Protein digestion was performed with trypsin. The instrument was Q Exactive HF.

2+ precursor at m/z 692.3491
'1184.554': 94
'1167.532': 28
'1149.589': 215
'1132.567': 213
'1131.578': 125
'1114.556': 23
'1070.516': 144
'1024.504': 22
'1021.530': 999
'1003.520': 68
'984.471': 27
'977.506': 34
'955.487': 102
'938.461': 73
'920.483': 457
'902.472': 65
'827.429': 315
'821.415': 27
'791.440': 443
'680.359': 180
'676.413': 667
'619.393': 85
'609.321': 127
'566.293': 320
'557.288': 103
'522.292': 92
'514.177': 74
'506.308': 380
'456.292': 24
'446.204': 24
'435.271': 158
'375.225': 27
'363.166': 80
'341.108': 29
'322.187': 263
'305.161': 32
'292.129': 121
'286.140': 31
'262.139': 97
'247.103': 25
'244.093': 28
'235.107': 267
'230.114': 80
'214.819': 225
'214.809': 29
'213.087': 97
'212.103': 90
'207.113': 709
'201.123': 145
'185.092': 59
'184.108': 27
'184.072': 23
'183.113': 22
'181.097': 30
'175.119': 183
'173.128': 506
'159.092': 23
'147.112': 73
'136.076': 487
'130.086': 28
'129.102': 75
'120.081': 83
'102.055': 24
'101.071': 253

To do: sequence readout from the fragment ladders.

The precursor, m/z 692.3491 with charge state 2+, has neutral mass 1382.684 Da.

y series, read from the C-terminus, starting from water plus a proton (19.018):
y1 175.119: +156.101 = R
y2 322.187: +147.068 = F
y3 435.271: +113.084 = L/I
y4 506.308: +71.037 = A
y5 619.393: +113.085 = L/I
y6 676.413: +57.020 = G
y7 791.440: +115.027 = D
y8 920.483: +129.043 = E
y9 1021.530: +101.047 = T
y10 1149.589: +128.059 = Q
MH+ - last y ion: 234.10 = perhaps A + Y, or F + S, or H + P (order unknown)

Reading from the N-terminal end, the b series starts at a proton (1.007):
b2 235.107: +234.100 = perhaps A + Y, or F + S, or H + P (order unknown)
b3 363.166: +128.059 = Q

Partial sequence: {234.100}QTEDGLALFR. Mass does not tell L from I, so L stands for either.

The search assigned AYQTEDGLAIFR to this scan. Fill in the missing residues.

AY accounts for the 234.100 gap (calc. 234.100).
Whole peptide: calculated 1382.683 Da, measured 1382.684.

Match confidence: 0.99
Assigned peaks: 101.071 = imm Q, 102.055 = imm E, 120.081 = imm F, 136.076 = imm Y, 175.119 = y1, 207.113 = a2, 212.103 = int QT-H2O, 230.114 = int QT, 235.107 = b2, 286.140 = int DGL, 292.129 = int YQ, 305.161 = y2-NH3, 322.187 = y2, 363.166 = b3, 435.271 = y3, 446.204 = b4-H2O, 506.308 = y4, 566.293 = y10-H2O^2+, 619.393 = y5, 676.413 = y6, 791.440 = y7, 902.472 = y8-H2O, 920.483 = y8, 1003.520 = y9-H2O, 1021.530 = y9, 1131.578 = y10-H2O, 1132.567 = y10-NH3, 1149.589 = y10